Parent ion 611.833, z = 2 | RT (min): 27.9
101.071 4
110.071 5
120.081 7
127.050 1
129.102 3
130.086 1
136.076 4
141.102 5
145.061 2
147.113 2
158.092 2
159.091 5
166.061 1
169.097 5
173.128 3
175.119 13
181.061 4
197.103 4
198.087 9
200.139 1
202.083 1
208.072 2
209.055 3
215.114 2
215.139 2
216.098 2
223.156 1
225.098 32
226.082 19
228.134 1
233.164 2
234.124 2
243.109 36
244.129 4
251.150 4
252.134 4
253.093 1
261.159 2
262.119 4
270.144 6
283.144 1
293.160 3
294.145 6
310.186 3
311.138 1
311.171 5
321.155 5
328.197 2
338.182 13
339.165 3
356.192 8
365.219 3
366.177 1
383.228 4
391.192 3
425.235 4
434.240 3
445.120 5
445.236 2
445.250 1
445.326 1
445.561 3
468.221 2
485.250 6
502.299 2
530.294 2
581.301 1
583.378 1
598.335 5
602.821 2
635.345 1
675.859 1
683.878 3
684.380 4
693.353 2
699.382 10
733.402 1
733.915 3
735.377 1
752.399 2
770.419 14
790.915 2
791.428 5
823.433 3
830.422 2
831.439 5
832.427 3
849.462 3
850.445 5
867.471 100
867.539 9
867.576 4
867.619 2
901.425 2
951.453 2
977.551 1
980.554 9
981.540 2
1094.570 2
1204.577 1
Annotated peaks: 175.119 (y1); 338.182 (y2); 485.250 (y3); 598.335 (y4); 699.382 (y5); 770.419 (y6); 867.471 (y7); 434.240 (y7(2+)); 980.554 (y8); 243.109 (b2); 356.192 (b3); 158.092 (y1-17); 321.155 (y2-17); 468.221 (y3-17); 849.462 (y7-18); 850.445 (y7-17); 425.235 (y7-18(2+)); 225.098 (b2-18); 226.082 (b2-17); 339.165 (b3-17); 101.071 (a1); 215.114 (a2); 328.197 (a3); 602.821 (precursor-18(2+)); 141.102 (internal PA-28); 169.097 (internal PA); 200.139 (internal NI-28); 215.139 (internal TL); 228.134 (internal NI); 233.164 (internal LF-28); 252.134 (internal PAT-18); 261.159 (internal LF); 270.144 (internal PAT); 283.144 (internal FY-28); 311.138 (internal FY); 383.228 (internal IPAT); 530.294 (internal PATLF); 120.081 (F immonium); 136.076 (Y immonium)
Peptide: QNIPATLFYR
Conf.: confident
Other candidates: none
Mods: none | Explained intensity: 67% | Backbone bonds with an ion: 8 of 9 | Protein match: Non-specific phospholipase C2 (LOC111020792, A0A6J1DGA9) | Precursor neutral mass: 1221.651 Da | Specificity: one end was not made by the enzyme

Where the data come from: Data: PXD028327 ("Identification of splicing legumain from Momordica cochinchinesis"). Taxon: Momordica cochinchinensis. A native legumain (McPAL1) was purified from Momordica cochinchinensis seeds by ion-exchange and size-exclusion chromatography, and its SDS-PAGE gel band was sequenced by LC-MS/MS to identify which legumain is present. The same band was digested separately with trypsin and chymotrypsin and the results combined for database search against the seed transcriptome. Seed extract purified by cation exchange and size exclusion; 30 kDa SDS-PAGE band reduced, alkylated, in-gel digested with trypsin or chymotrypsin; UltiMate 3000 UHPLC with Orbitrap Elite, HCD fragmentation. Recorded for this sample: material: seed; extract: purified legumain fraction, SDS-PAGE gel band. The digest was prepared with trypsin. Instrument and fragmentation method: LTQ Orbitrap Elite, HCD.